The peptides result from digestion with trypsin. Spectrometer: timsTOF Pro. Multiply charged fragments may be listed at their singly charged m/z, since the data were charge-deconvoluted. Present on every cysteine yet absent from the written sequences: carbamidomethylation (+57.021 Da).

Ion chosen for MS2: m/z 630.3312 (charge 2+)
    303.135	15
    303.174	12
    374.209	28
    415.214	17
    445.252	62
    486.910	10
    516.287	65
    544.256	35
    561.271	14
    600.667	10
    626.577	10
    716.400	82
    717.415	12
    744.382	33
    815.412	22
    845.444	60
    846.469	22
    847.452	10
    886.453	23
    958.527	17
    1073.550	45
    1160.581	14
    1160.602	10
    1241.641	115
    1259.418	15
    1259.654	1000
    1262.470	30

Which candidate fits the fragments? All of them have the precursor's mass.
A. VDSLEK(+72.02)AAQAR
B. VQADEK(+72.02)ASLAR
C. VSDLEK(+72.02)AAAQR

It's C: VSDLEK(+72.02)AAAQR.

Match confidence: high, 90%
Assigned peaks:
  303.174 y2
  374.209 y3
  415.214 b4
  445.252 y4
  516.287 y5
  544.256 b5
  716.400 y6
  744.382 b6
  815.412 b7
  845.444 y7
  886.453 b8
  958.527 y8
  1073.550 y9
  1160.581 y10
  1259.654 prec